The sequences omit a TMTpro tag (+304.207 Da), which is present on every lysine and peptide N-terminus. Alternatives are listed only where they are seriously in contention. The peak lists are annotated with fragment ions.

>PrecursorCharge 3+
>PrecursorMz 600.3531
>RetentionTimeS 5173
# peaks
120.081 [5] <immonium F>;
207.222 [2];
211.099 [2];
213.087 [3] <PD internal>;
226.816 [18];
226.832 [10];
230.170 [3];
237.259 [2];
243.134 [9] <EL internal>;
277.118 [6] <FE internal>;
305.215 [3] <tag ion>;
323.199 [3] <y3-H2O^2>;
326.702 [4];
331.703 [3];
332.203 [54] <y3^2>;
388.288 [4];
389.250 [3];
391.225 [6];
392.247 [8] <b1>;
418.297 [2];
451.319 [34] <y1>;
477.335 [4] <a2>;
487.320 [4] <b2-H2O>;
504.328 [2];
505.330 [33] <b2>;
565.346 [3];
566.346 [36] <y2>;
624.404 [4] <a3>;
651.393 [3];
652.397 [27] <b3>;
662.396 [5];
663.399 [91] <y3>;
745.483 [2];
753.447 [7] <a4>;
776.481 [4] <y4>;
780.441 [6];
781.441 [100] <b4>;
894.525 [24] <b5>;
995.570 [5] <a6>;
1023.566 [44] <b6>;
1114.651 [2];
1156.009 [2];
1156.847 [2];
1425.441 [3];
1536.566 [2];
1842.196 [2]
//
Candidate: SIFELELPDK (confidence 0.99)
Chemical formula: C71[13C]14H137N13[15N]4O24; Mass error: +0.1 ppm; Cleavages seen: 9 of 9; From protein: RNA methyltransferase, TrmH family, group (Bd2995, Q6MIZ9); Residues: 227-236; Protein's organism: Bdellovibrio bacteriovorus; Residues the ladder does not order: none

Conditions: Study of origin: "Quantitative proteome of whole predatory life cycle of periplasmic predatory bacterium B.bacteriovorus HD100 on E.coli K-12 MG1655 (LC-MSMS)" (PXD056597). Sample source (organism): Bdellovibrio bacteriovorus HD100. Proteolysis was carried out with trypsin. The measurements were made on Orbitrap Fusion Lumos.